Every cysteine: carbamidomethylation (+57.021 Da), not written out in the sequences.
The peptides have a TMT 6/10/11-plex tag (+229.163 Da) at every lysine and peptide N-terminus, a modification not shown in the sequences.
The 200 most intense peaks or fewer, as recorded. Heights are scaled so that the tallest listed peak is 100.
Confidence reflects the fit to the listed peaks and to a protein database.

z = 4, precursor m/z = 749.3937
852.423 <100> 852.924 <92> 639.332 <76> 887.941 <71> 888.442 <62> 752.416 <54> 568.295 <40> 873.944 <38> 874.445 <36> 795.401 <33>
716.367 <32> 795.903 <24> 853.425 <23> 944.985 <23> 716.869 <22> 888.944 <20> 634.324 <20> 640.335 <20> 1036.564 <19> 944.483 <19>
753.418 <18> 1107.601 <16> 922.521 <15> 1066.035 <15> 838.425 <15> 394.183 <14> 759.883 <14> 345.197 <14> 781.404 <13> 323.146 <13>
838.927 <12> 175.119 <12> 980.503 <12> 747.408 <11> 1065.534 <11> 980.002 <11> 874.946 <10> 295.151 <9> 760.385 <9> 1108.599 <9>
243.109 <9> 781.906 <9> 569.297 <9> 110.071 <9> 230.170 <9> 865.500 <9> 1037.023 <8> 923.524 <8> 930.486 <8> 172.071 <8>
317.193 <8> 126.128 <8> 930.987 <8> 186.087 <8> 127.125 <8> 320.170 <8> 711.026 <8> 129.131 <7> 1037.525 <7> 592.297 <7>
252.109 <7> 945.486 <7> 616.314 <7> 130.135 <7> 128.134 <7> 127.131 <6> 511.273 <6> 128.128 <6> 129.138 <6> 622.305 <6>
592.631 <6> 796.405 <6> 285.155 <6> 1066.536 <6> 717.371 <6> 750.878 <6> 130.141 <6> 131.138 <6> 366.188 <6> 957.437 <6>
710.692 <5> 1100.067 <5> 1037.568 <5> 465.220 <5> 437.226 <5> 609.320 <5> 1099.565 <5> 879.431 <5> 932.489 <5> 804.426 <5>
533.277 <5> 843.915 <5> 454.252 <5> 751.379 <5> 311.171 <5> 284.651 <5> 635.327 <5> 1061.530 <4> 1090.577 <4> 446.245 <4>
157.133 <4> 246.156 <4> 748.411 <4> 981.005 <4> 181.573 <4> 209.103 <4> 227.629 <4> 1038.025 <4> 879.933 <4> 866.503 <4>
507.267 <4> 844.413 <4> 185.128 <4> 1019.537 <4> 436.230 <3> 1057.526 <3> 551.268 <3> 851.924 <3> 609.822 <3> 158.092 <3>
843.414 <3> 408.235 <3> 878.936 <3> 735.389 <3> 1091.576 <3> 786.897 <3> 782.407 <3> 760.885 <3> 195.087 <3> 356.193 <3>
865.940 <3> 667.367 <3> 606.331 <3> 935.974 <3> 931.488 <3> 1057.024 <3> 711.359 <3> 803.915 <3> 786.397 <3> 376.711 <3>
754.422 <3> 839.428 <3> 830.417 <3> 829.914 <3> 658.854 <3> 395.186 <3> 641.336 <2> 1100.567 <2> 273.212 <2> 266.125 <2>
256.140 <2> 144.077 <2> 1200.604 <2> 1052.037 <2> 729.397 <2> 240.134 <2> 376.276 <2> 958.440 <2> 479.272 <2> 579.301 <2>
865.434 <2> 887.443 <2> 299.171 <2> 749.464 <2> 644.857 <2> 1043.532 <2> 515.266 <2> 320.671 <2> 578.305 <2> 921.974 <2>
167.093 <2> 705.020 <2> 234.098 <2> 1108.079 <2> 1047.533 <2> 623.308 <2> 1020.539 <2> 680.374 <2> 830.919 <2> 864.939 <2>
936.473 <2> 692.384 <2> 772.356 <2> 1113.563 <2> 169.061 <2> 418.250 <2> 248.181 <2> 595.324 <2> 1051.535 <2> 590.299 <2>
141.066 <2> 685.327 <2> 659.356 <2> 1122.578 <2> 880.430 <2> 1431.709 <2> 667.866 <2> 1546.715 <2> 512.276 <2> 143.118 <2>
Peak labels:
* 175.119 = y1 +R
* 246.156 = y2 +A
* 317.193 = y3 +A
* 454.252 = y4 +H
* 227.629 = y4++
* 511.273 = y5 +G
* 256.140 = y5++
* 568.295 = y6 +G
* 284.651 = y6++
* 639.332 = y7 +A
* 320.170 = y7++
* 752.416 = y8 +I
* 376.711 = y8++
* 865.500 = y9 +L
* 922.521 = y10 +G
* 1036.564 = y11 +N
* 1107.601 = y12 +A
* 345.197 = b1 +D
* 446.245 = b2 +T
* 533.277 = b3 +S
* 634.324 = b4 +T
* 747.408 = b5 +I
* 804.426 = b6 +G
* 932.489 = b7 +Q
* 1061.530 = b8 +E
* 609.320 = b9++ +R
* 658.854 = b10++ +V
* 716.367 = b11++ +D
* 759.883 = b12++ +S
* 795.401 = b13++ +A
* 852.423 = b14++ +N
* 887.941 = b15++ +A
* 944.483 = b16++ +L
* 980.002 = b17++ +A
* 1037.023 = b18++ +N
* 1065.534 = b19++ +G
* 158.092 = y1-NH3
* 437.226 = y4-NH3
* 551.268 = y6-NH3
* 622.305 = y7-NH3
* 735.389 = y8-NH3
* 1019.537 = y11-NH3
* 1090.577 = y12-NH3
* 515.266 = b3-H2O
* 616.314 = b4-H2O
* 729.397 = b5-H2O
* 1200.604 = b9-NH3
* 786.397 = b13-H2O++
* 843.414 = b14-H2O++
* 843.915 = b14-NH3++
* 878.936 = b15-H2O++
* 879.431 = b15-NH3++
* 935.974 = b16-NH3++
* 1057.024 = b19-NH3++
* 1113.563 = b20-NH3++
* 418.250 = a2
* 606.331 = a4
* 144.077 = int(NG-CO)
* 157.133 = int(AL-CO)
* 167.093 = int(GH-CO)
* 172.071 = int(NG)
* 185.128 = int(AL)
* 186.087 = int(GQ)
* 195.087 = int(GH)
* 209.103 = int(HA)
* 243.109 = int(ANG)
* 252.109 = int(GGH)
* 266.125 = int(GHA)
* 285.155 = int(NGL)
* 299.171 = int(IGQ)
* 323.146 = int(AGGH)
* 356.193 = int(LANG)
* 110.071 = immonium H
* 230.170 = cleaved tag
* 126.128 = tag reporter
* 127.125 = tag reporter
* 127.131 = tag reporter
* 128.128 = tag reporter
* 128.134 = tag reporter
* 129.131 = tag reporter
* 129.138 = tag reporter
* 130.135 = tag reporter
* 130.141 = tag reporter
* 131.138 = tag reporter
* 320.671 = y7++ 13C
* 512.276 = y5 13C
* 569.297 = y6 13C
* 609.822 = b9++ 13C
* 623.308 = y7-NH3 13C
* 635.327 = b4 13C
* 640.335 = y7 13C
* 641.336 = y7 13C2
* 659.356 = b10++ 13C
* 716.869 = b11++ 13C
* 717.371 = b11++ 13C2
* 748.411 = b5 13C
* 753.418 = y8 13C
* 754.422 = y8 13C2
* 760.385 = b12++ 13C
* 760.885 = b12++ 13C2
* 786.897 = b13-H2O++ 13C
* 795.903 = b13++ 13C
* 796.405 = b13++ 13C2
* 844.413 = b14-NH3++ 13C
* 852.924 = b14++ 13C
* 853.425 = b14++ 13C2
* 866.503 = y9 13C
* 879.933 = b15-NH3++ 13C
* 880.430 = b15-NH3++ 13C2
* 888.442 = b15++ 13C
* 888.944 = b15++ 13C2
* 923.524 = y10 13C
* 936.473 = b16-NH3++ 13C
* 944.985 = b16++ 13C
* 945.486 = b16++ 13C2
* 980.503 = b17++ 13C
* 981.005 = b17++ 13C2
* 1020.539 = y11-NH3 13C
* 1037.525 = b18++ 13C
* 1037.568 = y11 13C
* 1038.025 = b18++ 13C2
* 1057.526 = b19-NH3++ 13C
* 1066.035 = b19++ 13C
* 1066.536 = b19++ 13C2
* 1091.576 = y12-NH3 13C
* 1108.599 = y12 13C
Putative peptide: DTSTIGQERVDSANALANGLIAGGHAAR (firm)
Calculated monoisotopic mass: 2993.5482 Da
Precursor mass error: -0.8 ppm
Explained intensity: 79%
Precursor neutral mass: 2993.546 Da
Residues whose order the peaks leave open: none

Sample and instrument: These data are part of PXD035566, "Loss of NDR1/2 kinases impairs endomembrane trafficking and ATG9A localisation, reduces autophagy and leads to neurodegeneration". Organism: Mus musculus. Experimental condition: strain: C57BL/6J background; material: hippocampus; time: postnatal day 20; extract: total proteome (phospho-enrichment flow-through), high-pH reversed-phase fraction; tmt mix: 5 control and 5 Ndr1/2 double knockout hippocampi; fraction: high-pH fraction 4. For digestion, trypsin was used. Instrument = Orbitrap Eclipse; fragmentation = HCD.